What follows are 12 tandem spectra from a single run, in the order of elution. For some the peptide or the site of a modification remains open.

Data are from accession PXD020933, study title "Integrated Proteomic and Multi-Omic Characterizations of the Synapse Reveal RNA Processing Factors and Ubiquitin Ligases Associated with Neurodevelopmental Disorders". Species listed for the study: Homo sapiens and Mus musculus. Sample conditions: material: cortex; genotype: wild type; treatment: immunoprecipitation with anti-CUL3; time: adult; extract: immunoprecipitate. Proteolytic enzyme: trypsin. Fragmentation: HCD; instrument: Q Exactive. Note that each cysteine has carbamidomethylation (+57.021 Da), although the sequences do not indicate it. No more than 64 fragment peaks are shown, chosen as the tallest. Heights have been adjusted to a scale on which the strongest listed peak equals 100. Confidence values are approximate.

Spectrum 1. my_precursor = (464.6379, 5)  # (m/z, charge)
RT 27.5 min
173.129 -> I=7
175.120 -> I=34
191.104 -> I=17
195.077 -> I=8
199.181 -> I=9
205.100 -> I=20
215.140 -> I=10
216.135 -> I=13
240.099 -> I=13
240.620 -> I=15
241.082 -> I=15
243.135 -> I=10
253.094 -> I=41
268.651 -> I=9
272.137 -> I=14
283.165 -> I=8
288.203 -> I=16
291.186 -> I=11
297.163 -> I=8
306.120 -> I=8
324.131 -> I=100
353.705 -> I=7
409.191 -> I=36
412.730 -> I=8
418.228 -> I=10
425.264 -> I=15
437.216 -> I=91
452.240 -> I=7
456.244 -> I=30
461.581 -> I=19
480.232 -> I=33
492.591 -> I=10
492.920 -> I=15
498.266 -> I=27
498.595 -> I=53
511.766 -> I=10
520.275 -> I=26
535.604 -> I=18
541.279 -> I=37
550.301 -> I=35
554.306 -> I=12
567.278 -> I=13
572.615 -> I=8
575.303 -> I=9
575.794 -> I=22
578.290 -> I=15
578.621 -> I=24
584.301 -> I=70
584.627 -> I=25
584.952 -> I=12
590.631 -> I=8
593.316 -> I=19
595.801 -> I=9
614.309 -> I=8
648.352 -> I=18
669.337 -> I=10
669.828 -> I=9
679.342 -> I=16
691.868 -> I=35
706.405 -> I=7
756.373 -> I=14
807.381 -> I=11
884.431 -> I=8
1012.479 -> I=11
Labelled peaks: {"175.120": "y1", "288.203": "y2", "425.264": "y3", "554.306": "y4", "669.337": "y5", "756.373": "y6", "884.431": "y7", "1012.479": "y8", "614.309": "y10^2", "807.381": "y13^2", "272.137": "b2", "409.191": "b3", "205.100": "b3^2", "480.232": "b4", "240.620": "b4^2", "593.316": "b5", "297.163": "b5^2", "706.405": "b6", "353.705": "b6^2", "418.228": "b7^2", "268.651": "y4-18^2", "669.828": "y11-17^2", "575.303": "b5-18", "452.240": "a4", "324.131": "internal DHA", "437.216": "internal DHAL"}
Best match: RDHALLEEQSKQQSN[+0.9840]EHLR (confidence 98%)
Calculated monoisotopic mass: 2318.1363 Da
Matched intensity: 42%
Residues the ladder does not order: R1-D2, E8-Q9, S10-K11

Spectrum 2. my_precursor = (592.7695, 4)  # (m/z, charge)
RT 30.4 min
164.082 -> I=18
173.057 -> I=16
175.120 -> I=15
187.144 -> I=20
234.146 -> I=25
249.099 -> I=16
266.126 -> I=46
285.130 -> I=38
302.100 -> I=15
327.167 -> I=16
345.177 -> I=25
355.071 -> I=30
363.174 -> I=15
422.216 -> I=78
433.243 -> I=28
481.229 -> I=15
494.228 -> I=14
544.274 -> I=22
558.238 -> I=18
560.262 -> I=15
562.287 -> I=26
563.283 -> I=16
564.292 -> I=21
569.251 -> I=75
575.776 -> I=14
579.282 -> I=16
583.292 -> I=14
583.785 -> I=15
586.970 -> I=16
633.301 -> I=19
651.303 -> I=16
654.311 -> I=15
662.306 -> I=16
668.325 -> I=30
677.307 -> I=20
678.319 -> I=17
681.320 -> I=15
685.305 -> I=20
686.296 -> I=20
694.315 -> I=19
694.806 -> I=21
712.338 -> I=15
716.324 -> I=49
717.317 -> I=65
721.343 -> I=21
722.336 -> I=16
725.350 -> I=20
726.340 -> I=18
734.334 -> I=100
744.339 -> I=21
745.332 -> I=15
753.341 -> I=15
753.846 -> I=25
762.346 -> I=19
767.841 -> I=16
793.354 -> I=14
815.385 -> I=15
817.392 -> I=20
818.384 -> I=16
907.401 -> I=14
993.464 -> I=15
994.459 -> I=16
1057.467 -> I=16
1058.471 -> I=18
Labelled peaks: {"234.146": "y2", "433.243": "y4", "562.287": "y5", "677.307": "y6", "734.334": "y7", "266.126": "b2", "422.216": "b4", "569.251": "b5", "285.130": "b5^2", "668.325": "b6", "725.350": "b7", "363.174": "b7^2", "767.841": "b14^2", "817.392": "b15^2", "345.177": "y3-17", "544.274": "y5-18", "716.324": "y7-18", "717.317": "y7-17", "815.385": "y8-18", "249.099": "b2-17", "651.303": "b6-17", "1058.471": "b20-18^2", "173.057": "internal GD", "302.100": "internal GDE", "494.228": "internal KDSY"}
Best match: HQGVM[+15.9949]VGMGQKDSYVGDEAQSK with an M+1 precursor (confidence 45%); or HQGVM[+15.9949]VGMGQ[+0.9840]KDSYVGDEAQSK (confidence 35%); or another sequence or form (confidence 20%)
The 1 Da shift has two readings: isotope or deamidation.

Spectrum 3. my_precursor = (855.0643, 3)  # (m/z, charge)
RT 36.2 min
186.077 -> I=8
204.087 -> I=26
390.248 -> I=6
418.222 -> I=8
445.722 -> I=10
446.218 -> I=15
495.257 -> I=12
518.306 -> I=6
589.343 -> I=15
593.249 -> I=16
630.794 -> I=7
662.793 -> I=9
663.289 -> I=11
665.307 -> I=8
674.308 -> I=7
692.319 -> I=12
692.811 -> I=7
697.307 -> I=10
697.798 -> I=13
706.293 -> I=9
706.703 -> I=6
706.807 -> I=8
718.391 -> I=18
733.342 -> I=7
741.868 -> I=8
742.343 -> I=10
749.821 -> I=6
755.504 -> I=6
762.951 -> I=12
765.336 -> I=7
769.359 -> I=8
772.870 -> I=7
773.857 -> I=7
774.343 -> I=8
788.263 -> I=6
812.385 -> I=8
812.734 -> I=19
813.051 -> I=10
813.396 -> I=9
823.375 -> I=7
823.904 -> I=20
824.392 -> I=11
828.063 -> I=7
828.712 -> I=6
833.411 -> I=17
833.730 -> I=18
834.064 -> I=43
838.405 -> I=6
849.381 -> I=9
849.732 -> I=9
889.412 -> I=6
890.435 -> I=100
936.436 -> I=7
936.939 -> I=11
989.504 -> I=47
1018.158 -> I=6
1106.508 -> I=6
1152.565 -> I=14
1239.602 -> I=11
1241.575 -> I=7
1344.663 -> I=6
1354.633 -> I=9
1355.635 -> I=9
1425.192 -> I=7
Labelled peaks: {"390.248": "y3", "518.306": "y4", "589.343": "y5", "718.391": "y6", "833.411": "y7", "890.435": "y8", "445.722": "y8^2", "989.504": "y9", "495.257": "y9^2", "1152.565": "y10", "936.436": "y16^2", "692.319": "b7", "706.293": "b13^2", "769.359": "y13-18^2", "674.308": "b7-18", "849.381": "precursor-17^3", "936.939": "y16^2 13C"}
Best match: HQ[-17.0265]GVMVGMGQKDCYVGDEAQSKR (confidence 35%); or another sequence or form (confidence 65%)

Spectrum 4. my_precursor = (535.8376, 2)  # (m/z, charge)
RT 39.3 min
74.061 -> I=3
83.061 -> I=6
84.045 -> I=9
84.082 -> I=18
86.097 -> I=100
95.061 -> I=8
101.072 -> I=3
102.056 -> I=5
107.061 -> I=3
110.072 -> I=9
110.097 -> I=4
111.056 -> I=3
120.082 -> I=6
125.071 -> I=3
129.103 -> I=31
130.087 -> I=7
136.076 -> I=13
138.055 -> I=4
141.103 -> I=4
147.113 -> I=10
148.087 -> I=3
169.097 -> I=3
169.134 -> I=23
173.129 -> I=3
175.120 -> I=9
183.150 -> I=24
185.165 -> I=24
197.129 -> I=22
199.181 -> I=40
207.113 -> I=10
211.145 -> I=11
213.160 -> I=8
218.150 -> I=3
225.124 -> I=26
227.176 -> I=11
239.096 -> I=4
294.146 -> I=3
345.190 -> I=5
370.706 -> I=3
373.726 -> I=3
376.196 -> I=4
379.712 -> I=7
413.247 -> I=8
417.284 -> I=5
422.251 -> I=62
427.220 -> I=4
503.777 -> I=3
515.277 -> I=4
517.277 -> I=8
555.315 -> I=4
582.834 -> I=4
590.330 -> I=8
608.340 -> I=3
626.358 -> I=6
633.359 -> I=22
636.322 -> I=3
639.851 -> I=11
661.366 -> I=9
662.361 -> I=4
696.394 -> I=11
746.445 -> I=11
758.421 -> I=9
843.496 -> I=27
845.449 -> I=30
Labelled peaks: {"147.113": "y1", "218.150": "y2", "417.284": "y4", "633.359": "y6", "746.445": "y7", "373.726": "y7^2", "843.496": "y8", "422.251": "y8^2", "227.176": "b2", "129.103": "y1-18", "130.087": "y1-17", "413.247": "y8-18^2", "199.181": "a2", "183.150": "internal LP-28", "211.145": "internal LP", "427.220": "internal PLTD", "555.315": "internal PLTDK", "74.061": "immonium T", "84.082": "immonium K-17", "86.097": "immonium L/I"}
Best match: LLPLTDKAAK with an M+1 precursor (confidence 99%)
Calculated monoisotopic mass: 1068.6543 Da
Matched intensity: 54%
Residues the ladder does not order: T5-D6, K7-A8

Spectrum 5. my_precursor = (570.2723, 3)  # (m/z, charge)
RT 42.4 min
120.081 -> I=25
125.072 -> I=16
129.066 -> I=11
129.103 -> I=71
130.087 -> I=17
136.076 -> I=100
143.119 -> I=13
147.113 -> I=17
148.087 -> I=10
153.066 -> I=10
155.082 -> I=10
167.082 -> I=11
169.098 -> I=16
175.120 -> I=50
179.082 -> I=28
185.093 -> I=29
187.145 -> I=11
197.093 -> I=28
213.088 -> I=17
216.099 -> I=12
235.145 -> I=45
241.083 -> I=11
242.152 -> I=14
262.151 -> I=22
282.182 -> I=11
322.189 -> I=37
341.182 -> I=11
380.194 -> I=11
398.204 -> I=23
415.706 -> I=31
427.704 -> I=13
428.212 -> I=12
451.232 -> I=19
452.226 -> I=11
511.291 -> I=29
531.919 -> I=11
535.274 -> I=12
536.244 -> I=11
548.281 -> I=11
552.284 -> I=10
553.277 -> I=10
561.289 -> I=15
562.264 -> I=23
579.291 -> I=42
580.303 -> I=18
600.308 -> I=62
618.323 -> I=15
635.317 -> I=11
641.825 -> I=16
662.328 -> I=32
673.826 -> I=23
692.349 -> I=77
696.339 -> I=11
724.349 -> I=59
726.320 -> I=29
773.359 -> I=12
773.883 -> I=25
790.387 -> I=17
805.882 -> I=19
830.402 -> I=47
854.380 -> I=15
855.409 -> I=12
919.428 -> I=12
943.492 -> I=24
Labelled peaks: {"175.120": "y1", "322.189": "y2", "451.232": "y3", "579.291": "y4", "726.320": "y5", "854.380": "y6", "213.088": "b2", "341.182": "b3", "398.204": "b4", "511.291": "b5", "855.409": "b8", "428.212": "b8^2", "562.264": "y4-17", "662.328": "y5-64", "790.387": "y6-64", "919.428": "y7-64", "380.194": "b4-18", "580.303": "b6-18", "185.093": "a2", "120.081": "immonium F"}
Best match: [+26.0157]-DAKGISQEQM[+15.9949]QEFR (confidence 90%)
Calculated monoisotopic mass: 1707.7886 Da
Matched intensity: 31%
Residues the ladder does not order: D1-A2, S6-E8

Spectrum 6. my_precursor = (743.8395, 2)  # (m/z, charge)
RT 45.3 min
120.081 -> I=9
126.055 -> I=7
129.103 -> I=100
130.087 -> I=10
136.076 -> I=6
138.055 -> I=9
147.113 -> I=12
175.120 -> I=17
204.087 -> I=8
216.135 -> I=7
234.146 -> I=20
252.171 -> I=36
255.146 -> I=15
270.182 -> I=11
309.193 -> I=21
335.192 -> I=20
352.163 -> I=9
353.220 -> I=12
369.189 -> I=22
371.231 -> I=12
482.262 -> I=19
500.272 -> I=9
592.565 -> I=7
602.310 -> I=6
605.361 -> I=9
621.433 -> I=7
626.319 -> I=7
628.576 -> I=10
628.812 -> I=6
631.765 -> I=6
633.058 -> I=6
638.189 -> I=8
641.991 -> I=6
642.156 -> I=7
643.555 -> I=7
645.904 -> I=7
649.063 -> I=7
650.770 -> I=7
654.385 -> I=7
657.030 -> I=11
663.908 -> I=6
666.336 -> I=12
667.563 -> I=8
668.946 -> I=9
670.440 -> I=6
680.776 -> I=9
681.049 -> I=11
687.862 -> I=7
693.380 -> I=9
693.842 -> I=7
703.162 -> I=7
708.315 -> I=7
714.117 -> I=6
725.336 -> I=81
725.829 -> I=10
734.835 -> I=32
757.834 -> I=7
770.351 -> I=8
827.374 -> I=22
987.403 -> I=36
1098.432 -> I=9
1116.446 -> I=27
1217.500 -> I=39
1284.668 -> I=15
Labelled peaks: {"147.113": "y1", "234.146": "y2", "335.192": "y3", "482.262": "y4", "770.351": "y6", "827.374": "y7", "987.403": "y8", "1116.446": "y9", "1217.500": "y10", "270.182": "b2", "371.231": "b3", "500.272": "b4", "129.103": "y1-18", "130.087": "y1-17", "216.135": "y2-18", "1098.432": "y9-18", "252.171": "b2-18", "353.220": "b3-18", "734.835": "precursor-18^2", "120.081": "immonium F"}
Best match: [+27.9949]-LKTECGCQFTSK (confidence 85%); or LK[+27.9949]TECGCQFTSK (confidence 5%)
The fragments leave the site open.
Calculated monoisotopic mass: 1485.6592 Da
Matched intensity: 49%
Residues the ladder does not order: L1-K2, C7-Q8

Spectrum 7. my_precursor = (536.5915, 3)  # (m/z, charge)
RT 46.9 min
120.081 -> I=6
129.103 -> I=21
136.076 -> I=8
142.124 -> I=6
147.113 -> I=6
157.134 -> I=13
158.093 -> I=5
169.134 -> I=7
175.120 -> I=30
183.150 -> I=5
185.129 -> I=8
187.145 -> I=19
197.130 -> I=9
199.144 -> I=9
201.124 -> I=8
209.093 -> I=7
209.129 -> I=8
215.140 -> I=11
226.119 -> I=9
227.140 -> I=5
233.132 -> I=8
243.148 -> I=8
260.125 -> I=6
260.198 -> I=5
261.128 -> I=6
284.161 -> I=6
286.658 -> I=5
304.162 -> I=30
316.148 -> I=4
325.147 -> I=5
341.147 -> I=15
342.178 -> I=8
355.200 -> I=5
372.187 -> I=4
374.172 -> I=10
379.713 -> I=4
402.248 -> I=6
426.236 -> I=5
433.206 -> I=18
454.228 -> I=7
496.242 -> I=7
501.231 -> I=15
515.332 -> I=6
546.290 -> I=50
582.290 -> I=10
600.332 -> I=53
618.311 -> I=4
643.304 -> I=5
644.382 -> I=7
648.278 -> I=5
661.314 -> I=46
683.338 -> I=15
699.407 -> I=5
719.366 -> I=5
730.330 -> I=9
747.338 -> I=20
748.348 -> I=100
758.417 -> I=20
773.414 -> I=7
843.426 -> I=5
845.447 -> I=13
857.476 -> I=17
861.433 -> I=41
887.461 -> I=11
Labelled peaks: {"175.120": "y1", "304.162": "y2", "433.206": "y3", "546.290": "y4", "661.314": "y5", "748.348": "y6", "861.433": "y7", "243.148": "b2", "372.187": "b3", "501.231": "b4", "747.338": "b6", "374.172": "b6^2", "158.093": "y1-17", "643.304": "y5-18", "843.426": "y7-18", "226.119": "b2-17", "582.290": "b5-18", "683.338": "b6-64", "201.124": "internal IS", "233.132": "internal M[+15.9949]I-28", "261.128": "internal M[+15.9949]I"}
Best match: NKQ[+0.9840]EVM[+15.9949]ISDLEER (confidence 85%); or N[+0.9840]KQEVM[+15.9949]ISDLEER (confidence 10%)
The fragments leave the site open.
Calculated monoisotopic mass: 1606.7509 Da
Matched intensity: 53%
Residues the ladder does not order: N1-K2, V5-M6

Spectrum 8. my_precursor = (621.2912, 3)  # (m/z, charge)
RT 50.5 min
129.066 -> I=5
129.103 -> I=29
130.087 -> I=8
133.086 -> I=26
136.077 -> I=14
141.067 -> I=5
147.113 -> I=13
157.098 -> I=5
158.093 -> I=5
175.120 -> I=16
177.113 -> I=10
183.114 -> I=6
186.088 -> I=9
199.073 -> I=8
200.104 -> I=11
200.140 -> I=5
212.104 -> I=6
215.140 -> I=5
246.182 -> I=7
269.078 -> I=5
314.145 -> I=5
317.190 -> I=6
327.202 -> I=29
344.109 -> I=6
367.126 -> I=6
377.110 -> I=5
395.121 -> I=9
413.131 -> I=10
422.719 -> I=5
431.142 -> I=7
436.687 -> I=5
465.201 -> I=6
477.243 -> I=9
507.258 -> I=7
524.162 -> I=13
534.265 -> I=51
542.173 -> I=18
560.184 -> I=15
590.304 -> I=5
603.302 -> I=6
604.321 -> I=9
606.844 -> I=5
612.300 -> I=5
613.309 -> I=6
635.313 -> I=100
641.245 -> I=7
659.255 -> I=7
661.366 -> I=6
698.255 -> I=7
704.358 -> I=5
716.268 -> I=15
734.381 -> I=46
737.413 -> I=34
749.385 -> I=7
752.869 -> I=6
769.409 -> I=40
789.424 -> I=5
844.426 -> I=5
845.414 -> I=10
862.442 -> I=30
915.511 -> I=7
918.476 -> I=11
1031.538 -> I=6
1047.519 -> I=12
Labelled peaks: {"175.120": "y1", "477.243": "y4", "534.265": "y5", "635.313": "y6", "734.381": "y7", "862.442": "y8", "1047.519": "y11", "344.109": "b3", "431.142": "b4", "560.184": "b5", "659.255": "b6", "158.093": "y1-17", "844.426": "y8-18", "845.414": "y8-17", "422.719": "y8-18^2", "269.078": "b2-18", "413.131": "b4-18", "542.173": "b5-18", "641.245": "b6-18", "129.066": "internal GA", "129.103": "internal VG-28", "157.098": "internal VG", "186.088": "internal GGA", "200.104": "internal AQ", "314.145": "internal GGAQ"}
Best match: [+42.0106]-EDGSEVGVGGAQVTGSNTR (confidence 85%); or another sequence or form (confidence 15%)
Calculated monoisotopic mass: 1860.8450 Da
Matched intensity: 53%
Residues the ladder does not order: E1-G3, G7-V8, G9-A11, S16-T18

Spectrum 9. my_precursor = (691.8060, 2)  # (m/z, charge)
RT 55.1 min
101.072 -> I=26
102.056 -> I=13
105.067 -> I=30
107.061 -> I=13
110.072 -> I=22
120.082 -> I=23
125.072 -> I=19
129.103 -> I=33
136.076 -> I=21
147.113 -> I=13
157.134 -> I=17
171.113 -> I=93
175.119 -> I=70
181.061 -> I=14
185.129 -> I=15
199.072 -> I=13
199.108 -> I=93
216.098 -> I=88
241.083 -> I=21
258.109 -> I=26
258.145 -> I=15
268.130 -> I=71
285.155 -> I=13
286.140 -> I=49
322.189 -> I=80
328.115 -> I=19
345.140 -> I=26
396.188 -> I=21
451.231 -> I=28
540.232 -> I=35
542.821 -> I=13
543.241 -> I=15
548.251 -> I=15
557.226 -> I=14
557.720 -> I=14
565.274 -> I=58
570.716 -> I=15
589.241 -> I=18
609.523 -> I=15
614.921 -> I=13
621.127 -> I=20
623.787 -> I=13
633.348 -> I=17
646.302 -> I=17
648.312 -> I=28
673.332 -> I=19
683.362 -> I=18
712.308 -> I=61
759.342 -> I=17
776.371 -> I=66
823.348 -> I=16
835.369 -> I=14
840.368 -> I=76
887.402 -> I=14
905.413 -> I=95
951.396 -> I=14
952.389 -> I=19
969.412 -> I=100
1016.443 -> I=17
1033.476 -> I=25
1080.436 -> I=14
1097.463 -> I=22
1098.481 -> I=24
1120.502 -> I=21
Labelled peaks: {"175.119": "y1", "322.189": "y2", "451.231": "y3", "565.274": "y4", "712.308": "y5", "840.368": "y6", "969.412": "y7", "1097.463": "y8", "199.108": "b2", "286.140": "b3", "543.241": "b5", "548.251": "y4-17", "648.312": "y5-64", "776.371": "y6-64", "823.348": "y6-17", "905.413": "y7-64", "951.396": "y7-18", "952.389": "y7-17", "1033.476": "y8-64", "1080.436": "y8-17", "540.232": "y8-18^2", "1120.502": "y9-64", "268.130": "b3-18", "396.188": "b4-18", "171.113": "a2", "258.145": "a3", "216.098": "internal SQ", "258.109": "internal QE", "345.140": "internal SQE", "101.072": "immonium Q", "102.056": "immonium E", "120.082": "immonium F"}
Best match: [+27.9949]-GISQEQM[+15.9949]NEFR (confidence 90%)
Calculated monoisotopic mass: 1381.5932 Da
Matched intensity: 72%
Residues the ladder does not order: G1-I2

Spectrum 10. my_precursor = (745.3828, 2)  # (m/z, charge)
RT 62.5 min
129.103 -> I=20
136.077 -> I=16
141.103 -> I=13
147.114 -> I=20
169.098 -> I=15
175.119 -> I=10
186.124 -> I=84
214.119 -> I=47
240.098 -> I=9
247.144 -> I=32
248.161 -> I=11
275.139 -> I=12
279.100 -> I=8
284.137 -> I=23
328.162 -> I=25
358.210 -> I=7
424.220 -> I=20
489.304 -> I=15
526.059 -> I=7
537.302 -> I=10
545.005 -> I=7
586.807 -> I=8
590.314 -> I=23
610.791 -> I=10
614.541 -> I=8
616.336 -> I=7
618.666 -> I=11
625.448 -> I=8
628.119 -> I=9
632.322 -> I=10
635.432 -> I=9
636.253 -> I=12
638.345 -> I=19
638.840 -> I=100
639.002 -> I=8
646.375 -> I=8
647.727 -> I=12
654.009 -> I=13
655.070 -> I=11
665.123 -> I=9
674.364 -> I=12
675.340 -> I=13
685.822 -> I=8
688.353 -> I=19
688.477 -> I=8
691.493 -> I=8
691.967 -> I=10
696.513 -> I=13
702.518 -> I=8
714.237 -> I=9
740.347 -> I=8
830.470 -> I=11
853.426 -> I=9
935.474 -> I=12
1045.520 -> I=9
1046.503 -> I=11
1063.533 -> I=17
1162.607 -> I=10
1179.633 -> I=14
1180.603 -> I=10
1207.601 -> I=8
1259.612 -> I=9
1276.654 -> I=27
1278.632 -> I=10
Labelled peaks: {"147.114": "y1", "424.220": "y3", "537.302": "y4", "674.364": "y5", "935.474": "y7", "1063.533": "y8", "1162.607": "y9", "1276.654": "y10", "688.353": "y11^2", "214.119": "b2", "328.162": "b3", "129.103": "y1-18", "1045.520": "y8-18", "1046.503": "y8-17", "1259.612": "y10-17", "186.124": "a2"}
Best match: NVNVQNFHISW[+3.9949]K (confidence 90%)
Calculated monoisotopic mass: 1488.7474 Da
Matched intensity: 36%
Residues the ladder does not order: N6-F7, S10-W11

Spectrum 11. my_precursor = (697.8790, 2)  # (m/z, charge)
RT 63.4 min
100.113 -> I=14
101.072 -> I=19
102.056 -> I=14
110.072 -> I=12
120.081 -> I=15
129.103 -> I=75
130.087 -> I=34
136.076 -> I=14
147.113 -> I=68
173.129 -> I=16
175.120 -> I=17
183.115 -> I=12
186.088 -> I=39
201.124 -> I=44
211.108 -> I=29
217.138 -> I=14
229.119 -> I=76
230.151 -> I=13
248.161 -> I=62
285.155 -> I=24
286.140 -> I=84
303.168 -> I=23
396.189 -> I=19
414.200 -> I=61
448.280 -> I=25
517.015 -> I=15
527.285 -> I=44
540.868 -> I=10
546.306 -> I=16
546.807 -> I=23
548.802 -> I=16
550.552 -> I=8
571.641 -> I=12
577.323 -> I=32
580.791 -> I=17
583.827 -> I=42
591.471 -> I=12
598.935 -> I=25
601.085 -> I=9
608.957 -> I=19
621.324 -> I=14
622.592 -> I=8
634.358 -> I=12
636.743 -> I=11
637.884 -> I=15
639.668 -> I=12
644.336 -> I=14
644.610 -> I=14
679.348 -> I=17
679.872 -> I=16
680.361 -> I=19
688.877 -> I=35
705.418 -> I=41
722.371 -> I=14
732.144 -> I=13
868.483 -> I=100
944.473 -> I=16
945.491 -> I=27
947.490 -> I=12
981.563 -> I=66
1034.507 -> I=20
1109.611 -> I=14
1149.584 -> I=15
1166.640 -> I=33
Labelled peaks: {"147.113": "y1", "248.161": "y2", "448.280": "y4", "577.323": "y5", "705.418": "y6", "868.483": "y7", "981.563": "y8", "1109.611": "y9", "1166.640": "y10", "583.827": "y10^2", "229.119": "b2", "286.140": "b3", "414.200": "b4", "527.285": "b5", "947.490": "b8", "1034.507": "b9", "129.103": "y1-18", "130.087": "y1-17", "230.151": "y2-18", "546.306": "y9-18^2", "546.807": "y9-17^2", "211.108": "b2-18", "396.189": "b4-18", "102.056": "a1", "201.124": "a2", "688.877": "precursor-18^2", "186.088": "internal GQ", "285.155": "internal VGQ", "101.072": "immonium Q", "136.076": "immonium Y"}
Best match: [+27.9949]-TVGQLYKESLTK (confidence 85%); or another sequence or form (confidence 15%)
Calculated monoisotopic mass: 1393.7453 Da
Matched intensity: 70%
Residues the ladder does not order: T1-V2

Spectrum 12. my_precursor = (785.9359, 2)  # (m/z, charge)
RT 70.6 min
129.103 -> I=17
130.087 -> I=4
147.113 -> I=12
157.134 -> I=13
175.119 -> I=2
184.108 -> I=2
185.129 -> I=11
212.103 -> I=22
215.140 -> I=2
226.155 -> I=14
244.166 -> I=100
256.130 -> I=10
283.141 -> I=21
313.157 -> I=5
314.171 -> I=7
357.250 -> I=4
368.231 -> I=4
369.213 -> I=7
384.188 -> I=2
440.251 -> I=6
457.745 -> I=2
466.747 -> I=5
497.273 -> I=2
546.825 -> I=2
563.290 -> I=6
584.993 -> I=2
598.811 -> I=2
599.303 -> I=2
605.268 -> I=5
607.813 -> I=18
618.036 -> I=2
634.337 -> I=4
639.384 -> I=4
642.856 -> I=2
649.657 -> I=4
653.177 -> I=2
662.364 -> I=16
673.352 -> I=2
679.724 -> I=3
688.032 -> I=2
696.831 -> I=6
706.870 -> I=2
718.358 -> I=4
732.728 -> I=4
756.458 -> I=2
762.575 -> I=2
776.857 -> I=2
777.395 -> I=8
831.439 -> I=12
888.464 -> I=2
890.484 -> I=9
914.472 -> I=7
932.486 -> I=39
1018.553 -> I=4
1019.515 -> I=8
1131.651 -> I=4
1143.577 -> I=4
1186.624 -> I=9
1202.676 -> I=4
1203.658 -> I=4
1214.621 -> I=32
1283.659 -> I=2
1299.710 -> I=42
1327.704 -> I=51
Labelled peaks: {"147.113": "y1", "244.166": "y2", "357.250": "y3", "639.384": "y6", "605.268": "b4", "718.358": "b5", "831.439": "b6", "932.486": "b7", "466.747": "b7^2", "1143.577": "b9", "1214.621": "b10", "607.813": "b10^2", "1327.704": "b11", "129.103": "y1-18", "130.087": "y1-17", "226.155": "y2-18", "914.472": "b7-18", "457.745": "b7-18^2", "563.290": "b9-18^2", "598.811": "b10-18^2", "599.303": "b10-17^2", "1186.624": "a10", "1299.710": "a11", "157.134": "internal AI-28", "184.108": "internal PN-28", "185.129": "internal AI", "212.103": "internal PN", "215.140": "internal LT", "283.141": "internal PNA", "384.188": "internal TPNA"}
Best match: [+27.9949]-QRYEILTPNAIPK (confidence 85%); or another sequence or form (confidence 15%)
Calculated monoisotopic mass: 1569.8515 Da
Matched intensity: 76%
Residues the ladder does not order: Q1-E4, P8-N9